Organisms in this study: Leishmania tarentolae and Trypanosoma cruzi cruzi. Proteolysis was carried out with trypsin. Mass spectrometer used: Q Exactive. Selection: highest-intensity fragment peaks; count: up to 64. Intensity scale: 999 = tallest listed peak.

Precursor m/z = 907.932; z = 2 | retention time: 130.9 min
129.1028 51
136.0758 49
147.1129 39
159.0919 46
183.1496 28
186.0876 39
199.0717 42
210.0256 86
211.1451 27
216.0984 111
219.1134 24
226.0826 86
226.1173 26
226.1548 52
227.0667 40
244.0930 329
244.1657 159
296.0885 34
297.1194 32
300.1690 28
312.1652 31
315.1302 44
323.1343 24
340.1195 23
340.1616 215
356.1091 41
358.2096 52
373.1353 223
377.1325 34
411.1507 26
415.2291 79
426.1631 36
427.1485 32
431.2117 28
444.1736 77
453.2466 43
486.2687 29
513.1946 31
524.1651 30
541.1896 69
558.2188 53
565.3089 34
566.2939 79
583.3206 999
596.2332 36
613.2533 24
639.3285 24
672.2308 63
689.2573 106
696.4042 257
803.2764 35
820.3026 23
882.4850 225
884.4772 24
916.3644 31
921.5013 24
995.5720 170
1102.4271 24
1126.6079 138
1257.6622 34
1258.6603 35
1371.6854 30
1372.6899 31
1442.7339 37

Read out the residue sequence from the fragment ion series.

The precursor sits at m/z 907.932 with charge 2+, so the neutral mass is 1813.849 Da.

y ladder from the C-terminus, baseline water + proton = 19.018:
y1 147.1129: +128.0951 = K
y2 244.1657: +97.0528 = P
y3 358.2096: +114.0439 = N
y4 415.2291: +57.0195 = G
y5 486.2687: +71.0396 = A
y6 583.3206: +97.0519 = P
y7 696.4042: +113.0836 = L/I
y8 882.4850: +186.0808 = W
y9 995.5720: +113.0870 = L/I
y10 1126.6079: +131.0359 = M
y11 1257.6622: +131.0543 = M
y12 1371.6854: +114.0232 = N
y13 1442.7339: +71.0485 = A
Remaining mass between the last y ion and MH+: 372.12 = an unread stretch

The b series goes from the N-terminus, and its starting value is a proton (1.007):
b2 244.0930: +243.0857 = a gap that may be D + Q, or E + N, or G + W (this step gives no order)
b3 373.1353: +129.0423 = E
b4 444.1736: +71.0383 = A
b5 558.2188: +114.0452 = N
b6 689.2573: +131.0385 = M
b7 820.3026: +131.0453 = M

Putting the steps together: <gap 243.0857>EANMMLWLPAGNPK. This is not a full sequence. Mass does not tell L from I, so L stands for either.

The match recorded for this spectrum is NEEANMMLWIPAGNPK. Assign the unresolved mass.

243.0857 = NE (calculated 243.086)
Its calculated mass is 1813.849 Da, and the precursor gives 1813.849.

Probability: 0.99
Marked peaks: 583.3206 (y(6)+), 244.0930 (b(2)+), 696.4042 (y(7)+), 882.4850 (y(8)+), 373.1353 (b(3)+), 340.1616 (internal-PAGN), 995.5720 (y(9)+), 244.1657 (y(2)+), 1126.6079 (y(10)+), 216.0984 (a(2)+), 689.2573 (b(6)+), 226.0826 (b(2)-H2O+), 415.2291 (y(4)+), 566.2939 (y(6)-NH3+), 444.1736 (b(4)+), 541.1896 (b(5)-NH3+), 672.2308 (b(6)-NH3+), 558.2188 (b(5)+), 358.2096 (y(3)+), 226.1548 (y(2)-H2O+), 129.1028 (y(1)-H2O+), 159.0919 (immonium W), 315.1302 (internal-EAN), 356.1091 (b(3)-NH3+), 227.0667 (b(2)-NH3+), 147.1129 (y(1)+), 186.0876 (internal-AN), 1442.7339 (y(13)+), 426.1631 (b(4)-H2O+), 803.2764 (b(7)-NH3+), 1258.6603 (y(11)+ isotope), 377.1325 (internal-NMM), 1257.6622 (y(11)+), 297.1194 (internal-EAN-H2O), 427.1485 (b(4)-NH3+), 1372.6899 (y(12)+ isotope), 916.3644 (b(8)-NH3+), 1371.6854 (y(12)+), 486.2687 (y(5)+), 300.1690 (internal-LW), 431.2117 (internal-MLW), 183.1496 (internal-IP-CO), 211.1451 (internal-IP), 226.1173 (internal-PAG), 1102.4271 (b(9)-NH3+), 820.3026 (b(7)+)